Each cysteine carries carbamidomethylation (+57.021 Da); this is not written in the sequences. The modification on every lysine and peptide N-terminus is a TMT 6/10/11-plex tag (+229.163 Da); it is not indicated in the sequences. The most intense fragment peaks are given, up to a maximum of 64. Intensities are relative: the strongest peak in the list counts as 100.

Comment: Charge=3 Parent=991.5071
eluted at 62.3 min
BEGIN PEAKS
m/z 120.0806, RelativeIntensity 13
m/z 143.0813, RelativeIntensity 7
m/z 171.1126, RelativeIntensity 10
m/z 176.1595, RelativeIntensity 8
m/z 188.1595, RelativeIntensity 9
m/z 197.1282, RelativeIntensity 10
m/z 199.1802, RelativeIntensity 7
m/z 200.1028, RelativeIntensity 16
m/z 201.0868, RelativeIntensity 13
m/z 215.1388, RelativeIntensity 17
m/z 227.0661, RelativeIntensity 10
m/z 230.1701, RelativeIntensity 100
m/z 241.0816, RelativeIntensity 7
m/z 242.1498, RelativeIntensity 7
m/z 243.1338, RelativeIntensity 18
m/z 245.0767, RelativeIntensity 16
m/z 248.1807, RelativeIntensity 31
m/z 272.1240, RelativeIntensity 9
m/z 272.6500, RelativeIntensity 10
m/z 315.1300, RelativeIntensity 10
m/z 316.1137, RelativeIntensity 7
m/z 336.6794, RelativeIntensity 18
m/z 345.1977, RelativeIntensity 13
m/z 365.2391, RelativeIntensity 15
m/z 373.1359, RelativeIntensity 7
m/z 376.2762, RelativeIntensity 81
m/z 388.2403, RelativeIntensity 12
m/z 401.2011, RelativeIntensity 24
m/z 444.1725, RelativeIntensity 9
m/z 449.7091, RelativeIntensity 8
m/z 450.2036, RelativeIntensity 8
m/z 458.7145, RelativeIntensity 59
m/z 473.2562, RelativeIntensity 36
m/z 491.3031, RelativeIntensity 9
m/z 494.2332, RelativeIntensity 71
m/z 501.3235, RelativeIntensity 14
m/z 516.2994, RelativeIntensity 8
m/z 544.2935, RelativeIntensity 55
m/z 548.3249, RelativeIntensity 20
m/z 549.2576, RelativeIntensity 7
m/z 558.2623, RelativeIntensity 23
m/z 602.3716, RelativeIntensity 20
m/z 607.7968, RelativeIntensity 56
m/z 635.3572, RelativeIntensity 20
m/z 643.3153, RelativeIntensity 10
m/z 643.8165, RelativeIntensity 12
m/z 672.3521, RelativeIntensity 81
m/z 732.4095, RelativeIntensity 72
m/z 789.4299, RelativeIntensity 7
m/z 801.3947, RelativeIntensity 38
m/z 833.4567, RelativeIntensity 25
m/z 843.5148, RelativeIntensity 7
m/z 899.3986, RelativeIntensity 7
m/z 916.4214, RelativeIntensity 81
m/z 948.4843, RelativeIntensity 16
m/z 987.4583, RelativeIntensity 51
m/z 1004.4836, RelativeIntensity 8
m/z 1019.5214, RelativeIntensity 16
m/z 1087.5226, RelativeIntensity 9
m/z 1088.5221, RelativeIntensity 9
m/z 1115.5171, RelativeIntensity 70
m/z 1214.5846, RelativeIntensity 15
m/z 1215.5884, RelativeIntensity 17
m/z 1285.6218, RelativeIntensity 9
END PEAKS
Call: DQAQEDAQVAAEILEIADTPSGDK (prob. 99%)
PTMs: only the fixed ones | Error: -1.1 ppm | Intensity explained: 70% | Bonds covered: 18 of 23 | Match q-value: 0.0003 | Observed mass: 2971.499 Da | Residues the ladder does not order: A11-I16
Assignments:
ion	m/z
y1	376.2762
y2	491.3031
y3	548.3249
y4	635.3572
y5	732.4095
y6	833.4567
y7	948.4843
y8	1019.5214
b1	345.1977
b2	473.2562
b3	544.2935
b4	672.3521
b5	801.3947
b6	916.4214
b7	987.4583
b8	1115.5171
b9	1214.5846
b10	1285.6218
b6-NH3	899.3986
a3	516.2994
a8	1087.5226
int AA	143.0813
int VA	171.1126
int QA	200.1028
int AE	201.0868
int EI-CO	215.1388
int ED-H2O	227.0661
int VAA	242.1498
int EI	243.1338
int ED	245.0767
int AAE	272.1240
int DAQ	315.1300
int EDA	316.1137
int QED	373.1359
int IADT	401.2011
int AQED	444.1725
tag ion	230.1701
a8 iso1	1088.5221
b9 iso1	1215.5884

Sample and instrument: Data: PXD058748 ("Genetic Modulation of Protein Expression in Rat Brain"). The biological source of the sample is Rattus norvegicus. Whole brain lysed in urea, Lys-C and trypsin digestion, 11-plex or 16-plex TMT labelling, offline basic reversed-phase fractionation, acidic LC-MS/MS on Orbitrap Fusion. Experimental condition: material: whole brain. The proteins had been digested by trypsin. The spectra come from Orbitrap Fusion, and fragmentation was by HCD.